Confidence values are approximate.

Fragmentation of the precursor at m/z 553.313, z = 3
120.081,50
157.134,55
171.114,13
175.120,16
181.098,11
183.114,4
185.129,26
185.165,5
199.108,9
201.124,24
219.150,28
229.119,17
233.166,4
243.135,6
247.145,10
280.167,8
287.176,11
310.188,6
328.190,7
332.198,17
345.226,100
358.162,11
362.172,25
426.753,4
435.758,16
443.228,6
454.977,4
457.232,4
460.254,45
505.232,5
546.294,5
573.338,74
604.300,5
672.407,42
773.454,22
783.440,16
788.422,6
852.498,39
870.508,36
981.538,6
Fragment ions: [(175.120, "y1"), (345.226, "y3"), (460.254, "y4"), (573.338, "y5"), (287.176, "y5++"), (672.407, "y6"), (773.454, "y7"), (870.508, "y8"), (435.758, "y8++"), (185.129, "b2"), (332.198, "b3"), (546.294, "b5"), (788.422, "b7"), (443.228, "y4-NH3"), (328.190, "y6-NH3++"), (852.498, "y8-H2O"), (426.753, "y8-H2O++"), (981.538, "y9-H2O"), (157.134, "a2"), (171.114, "internal-GI"), (181.098, "internal-PT-H2O"), (183.114, "internal-TV-H2O"), (199.108, "internal-PT"), (201.124, "internal-TV"), (219.150, "internal-FV-CO"), (229.119, "internal-DL"), (243.135, "internal-LE"), (247.145, "internal-FV"), (358.162, "internal-DLE"), (362.172, "internal-FVD"), (457.232, "internal-VDLE"), (120.081, "imm. F")]
Putative peptide: ALFVDLEPTVIDGIR (confident)
Modifications: none | Theoretical neutral mass: 1656.9087 Da | Explained intensity: 93% | Protein's organism: Homo sapiens | Measured neutral mass: 1656.917 Da | Order not fixed by the main ion series: A1-L2, V4-D5, L6-E7, G13-I14

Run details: Species: Homo sapiens. The digest was prepared with trypsin. Fragmented by HCD.